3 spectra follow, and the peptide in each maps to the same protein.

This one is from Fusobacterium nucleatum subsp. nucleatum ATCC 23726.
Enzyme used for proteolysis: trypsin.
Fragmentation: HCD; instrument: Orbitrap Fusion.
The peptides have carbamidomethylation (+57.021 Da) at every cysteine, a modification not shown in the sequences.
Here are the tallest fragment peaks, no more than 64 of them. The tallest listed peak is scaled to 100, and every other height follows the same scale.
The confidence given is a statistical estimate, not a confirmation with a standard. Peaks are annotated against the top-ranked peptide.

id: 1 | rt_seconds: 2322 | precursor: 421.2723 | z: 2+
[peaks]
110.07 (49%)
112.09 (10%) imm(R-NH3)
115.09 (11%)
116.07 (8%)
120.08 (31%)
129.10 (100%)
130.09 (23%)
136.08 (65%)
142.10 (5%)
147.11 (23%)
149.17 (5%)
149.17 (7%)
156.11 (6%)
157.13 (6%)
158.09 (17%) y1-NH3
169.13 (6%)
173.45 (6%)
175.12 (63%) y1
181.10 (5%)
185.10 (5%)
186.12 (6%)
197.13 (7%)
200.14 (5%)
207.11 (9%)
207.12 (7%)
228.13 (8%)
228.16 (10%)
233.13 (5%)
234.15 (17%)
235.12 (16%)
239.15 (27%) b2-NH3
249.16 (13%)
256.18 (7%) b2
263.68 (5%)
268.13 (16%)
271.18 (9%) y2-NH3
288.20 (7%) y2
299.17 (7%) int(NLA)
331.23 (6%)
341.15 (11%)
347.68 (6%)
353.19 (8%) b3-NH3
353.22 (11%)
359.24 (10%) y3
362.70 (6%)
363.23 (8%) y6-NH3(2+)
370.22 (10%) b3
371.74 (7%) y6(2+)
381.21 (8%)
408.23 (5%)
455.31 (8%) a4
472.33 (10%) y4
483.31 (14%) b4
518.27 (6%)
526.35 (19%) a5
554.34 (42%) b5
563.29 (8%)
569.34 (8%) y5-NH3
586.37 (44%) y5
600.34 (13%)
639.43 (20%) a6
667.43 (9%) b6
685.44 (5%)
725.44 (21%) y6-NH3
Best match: VRNLALR, confident, 99%

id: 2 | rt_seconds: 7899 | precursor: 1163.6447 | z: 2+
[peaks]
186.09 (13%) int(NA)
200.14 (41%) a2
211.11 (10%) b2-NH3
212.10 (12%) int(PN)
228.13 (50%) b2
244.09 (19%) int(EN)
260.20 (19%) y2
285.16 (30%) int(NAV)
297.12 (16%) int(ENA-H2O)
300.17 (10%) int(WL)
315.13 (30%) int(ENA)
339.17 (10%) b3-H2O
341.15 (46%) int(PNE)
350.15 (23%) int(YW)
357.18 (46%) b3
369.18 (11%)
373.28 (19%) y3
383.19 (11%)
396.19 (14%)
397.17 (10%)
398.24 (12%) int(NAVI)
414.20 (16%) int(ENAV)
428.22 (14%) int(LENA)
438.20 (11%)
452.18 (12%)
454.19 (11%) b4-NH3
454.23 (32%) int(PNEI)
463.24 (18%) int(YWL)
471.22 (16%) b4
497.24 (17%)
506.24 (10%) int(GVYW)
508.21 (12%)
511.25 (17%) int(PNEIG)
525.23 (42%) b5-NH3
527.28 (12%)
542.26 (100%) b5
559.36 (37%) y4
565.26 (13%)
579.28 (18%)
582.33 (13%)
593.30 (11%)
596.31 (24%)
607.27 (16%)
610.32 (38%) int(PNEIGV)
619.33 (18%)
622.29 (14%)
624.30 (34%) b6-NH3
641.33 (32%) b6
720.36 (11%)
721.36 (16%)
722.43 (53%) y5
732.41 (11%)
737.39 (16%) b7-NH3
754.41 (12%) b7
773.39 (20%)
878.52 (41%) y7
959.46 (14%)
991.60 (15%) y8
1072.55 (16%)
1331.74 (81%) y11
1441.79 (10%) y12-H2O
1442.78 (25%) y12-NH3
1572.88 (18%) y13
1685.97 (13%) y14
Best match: NLENAVILQPNEIGVYWLLK, confident, 99%

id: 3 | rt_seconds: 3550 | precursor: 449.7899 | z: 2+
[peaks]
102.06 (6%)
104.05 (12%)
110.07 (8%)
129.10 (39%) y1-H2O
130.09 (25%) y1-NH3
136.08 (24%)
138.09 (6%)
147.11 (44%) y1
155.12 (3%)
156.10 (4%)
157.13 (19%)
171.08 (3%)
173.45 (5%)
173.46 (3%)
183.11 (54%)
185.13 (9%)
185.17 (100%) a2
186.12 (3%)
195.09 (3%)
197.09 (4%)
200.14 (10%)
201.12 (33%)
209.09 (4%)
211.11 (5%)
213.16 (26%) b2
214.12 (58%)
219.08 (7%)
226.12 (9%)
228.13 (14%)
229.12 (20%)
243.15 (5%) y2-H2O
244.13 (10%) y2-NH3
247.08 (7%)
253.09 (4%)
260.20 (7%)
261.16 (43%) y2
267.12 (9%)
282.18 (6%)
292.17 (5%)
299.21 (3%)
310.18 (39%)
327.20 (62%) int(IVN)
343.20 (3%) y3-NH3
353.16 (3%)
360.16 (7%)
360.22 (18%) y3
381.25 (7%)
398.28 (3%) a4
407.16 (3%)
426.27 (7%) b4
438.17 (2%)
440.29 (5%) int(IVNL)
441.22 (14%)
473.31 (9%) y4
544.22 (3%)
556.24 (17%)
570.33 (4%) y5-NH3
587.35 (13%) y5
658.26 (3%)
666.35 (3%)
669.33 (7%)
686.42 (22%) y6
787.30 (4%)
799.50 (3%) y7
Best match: VIVNLVNK, confident, 99%

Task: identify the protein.
Large ribosomal subunit protein uL4 (rplD, Q8RIF6).

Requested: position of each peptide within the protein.
VRNLALR (105-111), VIVNLVNK (138-145), NLENAVILQPNEIGVYWLLK (171-190).

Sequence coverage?
They account for 35 of the protein's 209 residues (17%).